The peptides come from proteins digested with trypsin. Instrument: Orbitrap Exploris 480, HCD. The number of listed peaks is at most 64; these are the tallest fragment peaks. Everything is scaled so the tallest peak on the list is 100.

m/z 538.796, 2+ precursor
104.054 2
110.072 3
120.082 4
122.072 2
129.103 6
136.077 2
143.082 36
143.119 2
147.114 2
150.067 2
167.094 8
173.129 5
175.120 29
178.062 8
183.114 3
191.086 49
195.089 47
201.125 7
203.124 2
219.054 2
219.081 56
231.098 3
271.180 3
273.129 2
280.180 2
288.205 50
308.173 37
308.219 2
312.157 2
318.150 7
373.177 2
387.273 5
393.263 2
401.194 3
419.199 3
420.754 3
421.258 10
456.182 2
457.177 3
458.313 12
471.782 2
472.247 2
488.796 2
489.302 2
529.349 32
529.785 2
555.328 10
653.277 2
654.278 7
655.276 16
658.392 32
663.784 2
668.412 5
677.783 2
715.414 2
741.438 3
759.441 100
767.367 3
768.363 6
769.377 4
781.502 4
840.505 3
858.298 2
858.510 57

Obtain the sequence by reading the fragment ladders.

The precursor appears at m/z 538.796 with charge 2+; its neutral mass is 1075.577 Da.

The y-ion series, read from the C-terminus, with a start of 19.018 (water plus a proton):
y1 175.120: +156.102 = R
y2 288.205: +113.085 = L/I
y3 387.273: +99.068 = V
y4 458.313: +71.040 = A
y5 529.349: +71.036 = A
y6 658.392: +129.043 = E
y7 759.441: +101.049 = T
y8 858.510: +99.069 = V
The whole peptide (MH+) lies 218.07 above the last y ion, matching a gap (could be A + M(+15.99), or M + S, in either order)

The b series goes from the N-terminus, and its starting value is a proton (1.007):
b2 219.081: +218.074 = a gap (could be A + M(+15.99), or M + S, in either order)
b3 318.150: +99.069 = V
b4 419.199: +101.049 = T

Reading, N- to C-terminus: [218.074]VTEAAVLR (unresolved stretches are given as masses). Read L as L or I.

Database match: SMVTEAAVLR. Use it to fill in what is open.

Gap 218.074 -> SM (218.073)
Total: 1075.570 Da calculated, 1075.577 Da from the precursor.

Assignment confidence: 0.99
Fragment ions:
- immonium M, 104.054
- internal-AA, 143.082
- internal-VT-CO, 173.129
- y1, 175.120
- internal-VT-H2O, 183.114
- a2, 191.086
- internal-VT, 201.125
- b2, 219.081
- internal-TE, 231.098
- y2-NH3, 271.180
- y2, 288.205
- b3, 318.150
- internal-TEAA, 373.177
- y3, 387.273
- b4, 419.199
- y8-H2O(2+), 420.754
- y4, 458.313
- y5, 529.349
- prec-H2O(2+), 529.785
- y6, 658.392
- y7, 759.441
- y8-H2O, 840.505
- y8, 858.510